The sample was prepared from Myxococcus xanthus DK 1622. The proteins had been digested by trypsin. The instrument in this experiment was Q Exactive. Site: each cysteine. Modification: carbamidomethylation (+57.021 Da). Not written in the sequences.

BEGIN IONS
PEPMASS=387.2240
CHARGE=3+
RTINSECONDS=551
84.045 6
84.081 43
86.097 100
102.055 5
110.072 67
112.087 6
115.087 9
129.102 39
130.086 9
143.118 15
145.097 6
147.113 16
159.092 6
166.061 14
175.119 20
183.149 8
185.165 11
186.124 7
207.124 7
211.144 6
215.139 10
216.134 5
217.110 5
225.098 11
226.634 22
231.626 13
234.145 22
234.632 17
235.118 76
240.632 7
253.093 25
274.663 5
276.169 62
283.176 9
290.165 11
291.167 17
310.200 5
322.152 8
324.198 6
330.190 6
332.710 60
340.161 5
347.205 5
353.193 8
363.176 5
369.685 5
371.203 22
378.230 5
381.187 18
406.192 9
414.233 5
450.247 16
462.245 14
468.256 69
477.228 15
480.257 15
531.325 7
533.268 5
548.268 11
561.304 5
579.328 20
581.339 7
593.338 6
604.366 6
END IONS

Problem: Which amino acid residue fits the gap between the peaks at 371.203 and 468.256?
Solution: The gap comes to 97.053. The residue that fits is proline (P), residue mass 97.053.

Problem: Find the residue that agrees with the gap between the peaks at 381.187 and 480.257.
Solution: Peak-to-peak difference 99.070; matches valine (V), residue mass 99.068.

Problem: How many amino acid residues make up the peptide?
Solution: Peptide length = 10 residues.

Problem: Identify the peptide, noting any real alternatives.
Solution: HDKVVIPHSK - high, 99%

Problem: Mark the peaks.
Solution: 84.081 is immonium K-NH3 | 86.097 is immonium L/I | 110.072 is immonium H | 129.102 is y1-H2O | 130.086 is y1-NH3 | 147.113 is y1 | 183.149 is internal IP-CO | 207.124 is internal PH-CO | 211.144 is internal IP | 216.134 is y2-H2O | 225.098 is a2 | 231.626 is b4-H2O++ | 234.145 is y2 | 234.632 is y4++ | 235.118 is internal PH | 240.632 is b4++ | 253.093 is b2 | 290.165 is b5++ | 322.152 is internal PHS | 353.193 is a3 | 363.176 is b3-H2O | 371.203 is y3 | 381.187 is b3 | 450.247 is y4-H2O | 462.245 is b4-H2O | 468.256 is y4 | 480.257 is b4 | 579.328 is b5 | 581.339 is y5
Likely also present: GKVEVTAADGSK (3+), giving 186.124 is b2 | 291.167 is y3 | 406.192 is y4 | 414.233 is b4 | 477.228 is y5 | 548.268 is y6